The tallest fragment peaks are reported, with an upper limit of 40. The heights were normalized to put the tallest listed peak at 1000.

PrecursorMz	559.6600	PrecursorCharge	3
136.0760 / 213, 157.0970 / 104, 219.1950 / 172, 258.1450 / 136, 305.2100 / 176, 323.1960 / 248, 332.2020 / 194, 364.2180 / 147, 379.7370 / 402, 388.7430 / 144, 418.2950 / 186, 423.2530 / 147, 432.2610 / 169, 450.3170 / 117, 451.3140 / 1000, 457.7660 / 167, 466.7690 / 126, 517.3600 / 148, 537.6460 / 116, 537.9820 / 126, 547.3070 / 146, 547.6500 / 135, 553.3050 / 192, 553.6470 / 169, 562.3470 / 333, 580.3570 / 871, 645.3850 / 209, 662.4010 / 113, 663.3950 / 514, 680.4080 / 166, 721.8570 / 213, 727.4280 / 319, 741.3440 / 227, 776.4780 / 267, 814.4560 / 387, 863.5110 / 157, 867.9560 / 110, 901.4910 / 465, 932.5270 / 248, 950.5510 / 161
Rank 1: [iTRAQ8plex]-SGITISSFEK[iTRAQ8plex]
ID confidence: 0.99
Share of listed intensity explained: 56%; Bonds covered: 7 of 9; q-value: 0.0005; Protein: TOG domain-containing protein (PHATRDRAFT_47936, B7G5E9); Protein positions: 1631-1640; Organism: Phaeodactylum tricornutum; Neutral mass: 1675.958 Da; Residues whose order the peaks leave open: S1-I3
Ions assigned:
intact tag: 305.2100
y3++: 364.2180
y1: 451.3140
precursor-H2O+++: 553.6470
b3: 562.3470
y2: 580.3570
b4-H2O: 645.3850
b4: 663.3950
y3: 727.4280
b5: 776.4780
y4: 814.4560
b6: 863.5110
y5: 901.4910
b7-H2O: 932.5270
b7: 950.5510

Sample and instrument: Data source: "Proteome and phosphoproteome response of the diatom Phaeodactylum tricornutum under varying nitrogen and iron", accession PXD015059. The sample material stems from Phaeodactylum tricornutum. Digest: trypsin. Instrument: LTQ Orbitrap Velos.